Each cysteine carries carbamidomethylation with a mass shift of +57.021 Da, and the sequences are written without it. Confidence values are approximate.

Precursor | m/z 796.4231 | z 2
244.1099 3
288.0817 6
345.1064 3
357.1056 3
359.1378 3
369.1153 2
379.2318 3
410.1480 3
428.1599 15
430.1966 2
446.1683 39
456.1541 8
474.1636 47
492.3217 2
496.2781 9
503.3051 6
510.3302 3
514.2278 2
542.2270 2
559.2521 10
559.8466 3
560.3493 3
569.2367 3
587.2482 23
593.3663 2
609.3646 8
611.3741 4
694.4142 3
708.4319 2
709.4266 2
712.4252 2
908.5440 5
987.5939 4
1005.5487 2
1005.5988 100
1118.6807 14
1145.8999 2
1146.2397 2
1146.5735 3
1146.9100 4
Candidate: DDGWIPLSVLTTFK (0.99)
PTMs: none; Chemical formula: C75H114N16O22; Mass error: +1.4 ppm; Matched intensity: 83%; Bonds covered: 7 of 13; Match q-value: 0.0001; Stretches of unproven order: D1-G3, L7-S8, T11-K14
Peak annotations:
1005.5988 y9
474.1636 b4
446.1683 a4
587.2482 b5
1118.6807 y10
559.2521 a5
496.2781 y4
456.1541 b4-H2O
609.3646 y5
503.3051 y9++
288.0817 b3
908.5440 y8
611.3741 PLSVLT internal
987.5939 y9-H2O
560.3493 y10++ isotope
359.1378 DGW internal
559.8466 y10++
569.2367 b5-H2O
244.1099 GW internal
510.3302 PLSVL internal
708.4319 y6

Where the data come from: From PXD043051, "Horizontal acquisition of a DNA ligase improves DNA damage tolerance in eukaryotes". The sample was prepared from Adineta vaga. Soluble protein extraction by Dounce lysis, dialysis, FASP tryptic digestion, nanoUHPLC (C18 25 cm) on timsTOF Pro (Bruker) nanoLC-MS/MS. Conditions of this sample: material: whole animal soluble protein extract. Digestion of the proteins employed trypsin. Recorded on timsTOF Pro.